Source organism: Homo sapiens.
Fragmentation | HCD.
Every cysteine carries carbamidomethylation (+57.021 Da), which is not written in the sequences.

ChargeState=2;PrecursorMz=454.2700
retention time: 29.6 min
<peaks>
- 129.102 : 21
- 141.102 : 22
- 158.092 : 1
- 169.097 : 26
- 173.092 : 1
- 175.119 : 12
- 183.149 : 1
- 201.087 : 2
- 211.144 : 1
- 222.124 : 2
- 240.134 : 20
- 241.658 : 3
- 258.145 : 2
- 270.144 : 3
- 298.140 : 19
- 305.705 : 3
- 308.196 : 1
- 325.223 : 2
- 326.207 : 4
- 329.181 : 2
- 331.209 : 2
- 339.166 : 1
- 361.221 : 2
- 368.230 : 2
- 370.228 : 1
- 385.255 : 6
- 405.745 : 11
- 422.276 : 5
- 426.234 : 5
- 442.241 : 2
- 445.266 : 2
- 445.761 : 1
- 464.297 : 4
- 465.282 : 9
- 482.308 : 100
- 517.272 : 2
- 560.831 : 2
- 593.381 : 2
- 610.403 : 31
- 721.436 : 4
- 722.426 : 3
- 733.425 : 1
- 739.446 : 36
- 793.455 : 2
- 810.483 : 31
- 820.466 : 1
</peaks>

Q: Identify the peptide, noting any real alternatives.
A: PAEKPPLR, high, 99%

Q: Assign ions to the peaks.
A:
a2: 141.10
y1-NH3: 158.09
b2: 169.10
internal AE-CO: 173.09
y1: 175.12
internal PL-CO: 183.15
internal AE: 201.09
internal PL: 211.14
internal EK-H2O: 240.13
y4(2+): 241.66
internal EK: 258.15
a3: 270.14
b3: 298.14
y5(2+): 305.71
internal PPL: 308.20
internal AEK: 329.18
y6-H2O(2+): 361.22
y3-NH3: 368.23
y6(2+): 370.23
y3: 385.26
y7(2+): 405.75
b4: 426.23
p-H2O(2+): 445.27
p-NH3(2+): 445.76
y4-H2O: 464.30
y4-NH3: 465.28
y4: 482.31
y5-NH3: 593.38
y5: 610.40
y6-H2O: 721.44
y6-NH3: 722.43
b7: 733.43
y6: 739.45
y7-NH3: 793.46
y7: 810.48

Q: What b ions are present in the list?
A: b2, b3, b4 and b7.

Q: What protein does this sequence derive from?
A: CapZ-interacting protein (RCSD1, Q6JBY9), residues 233 to 240.

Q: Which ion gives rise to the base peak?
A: Peak at m/z 482.308, assigned y4: the last 4 residues (PPLR), charge 1+.

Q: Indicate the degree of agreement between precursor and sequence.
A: Calc. m/z 454.2716, error -3.6 ppm.